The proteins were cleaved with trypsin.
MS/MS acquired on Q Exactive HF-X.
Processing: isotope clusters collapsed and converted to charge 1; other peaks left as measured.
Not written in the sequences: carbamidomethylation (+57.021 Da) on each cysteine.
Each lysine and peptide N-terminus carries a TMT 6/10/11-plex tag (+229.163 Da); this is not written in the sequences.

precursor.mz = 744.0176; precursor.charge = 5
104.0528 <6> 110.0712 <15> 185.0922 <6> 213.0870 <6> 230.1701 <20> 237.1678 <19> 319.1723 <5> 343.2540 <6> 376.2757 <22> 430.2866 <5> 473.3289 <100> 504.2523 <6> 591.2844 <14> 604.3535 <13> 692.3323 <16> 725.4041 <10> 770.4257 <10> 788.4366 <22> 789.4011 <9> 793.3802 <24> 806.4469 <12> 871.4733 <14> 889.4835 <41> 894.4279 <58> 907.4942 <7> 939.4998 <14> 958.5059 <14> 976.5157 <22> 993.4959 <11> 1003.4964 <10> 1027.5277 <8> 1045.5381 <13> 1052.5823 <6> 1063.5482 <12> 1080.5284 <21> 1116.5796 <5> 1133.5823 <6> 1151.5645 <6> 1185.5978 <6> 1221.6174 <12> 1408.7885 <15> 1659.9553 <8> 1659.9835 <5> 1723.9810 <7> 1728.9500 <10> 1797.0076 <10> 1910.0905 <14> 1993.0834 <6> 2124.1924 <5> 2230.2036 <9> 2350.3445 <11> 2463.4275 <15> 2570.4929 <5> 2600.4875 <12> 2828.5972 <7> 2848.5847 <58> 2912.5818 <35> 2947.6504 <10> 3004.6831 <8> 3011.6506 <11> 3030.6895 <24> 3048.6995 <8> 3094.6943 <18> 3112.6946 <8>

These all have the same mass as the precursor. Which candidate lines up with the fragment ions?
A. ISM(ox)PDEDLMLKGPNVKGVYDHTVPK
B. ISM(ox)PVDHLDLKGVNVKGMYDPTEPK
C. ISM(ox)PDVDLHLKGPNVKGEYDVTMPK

C, that is, ISM(ox)PDVDLHLKGPNVKGEYDVTMPK. In terms of matched b and y ions, the counts are 7 for A, 10 for B and 17 for C.

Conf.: confident, 99%
Assignments: 104.0528 = M immonium | 110.0712 = H immonium | 230.1701 = cleaved tag | 237.1678 = y2++ | 343.2540 = b1+ | 376.2757 = y1+ | 430.2866 = b2+ | 473.3289 = y2+ | 725.4041 = b5-CH4SO+ | 789.4011 = b5+ | 939.4998 = b7-CH4SO+ | 1003.4964 = b7+ | 1052.5823 = b8-CH4SO+ | 1116.5796 = b8+ | 1659.9835 = b11-CH4SO+ | 1723.9810 = b11+ | 1993.0834 = y14+ | 2350.3445 = y15+ | 2463.4275 = y16+ | 2570.4929 = b18-CH4SO+ | 2600.4875 = y17+ | 2828.5972 = y19+ | 2848.5847 = b20-CH4SO+ | 2912.5818 = b20+ | 2947.6504 = b21-CH4SO+ | 3011.6506 = b21+ | 3048.6995 = b22-CH4SO+ | 3094.6943 = b22-H2O+ | 3112.6946 = b22+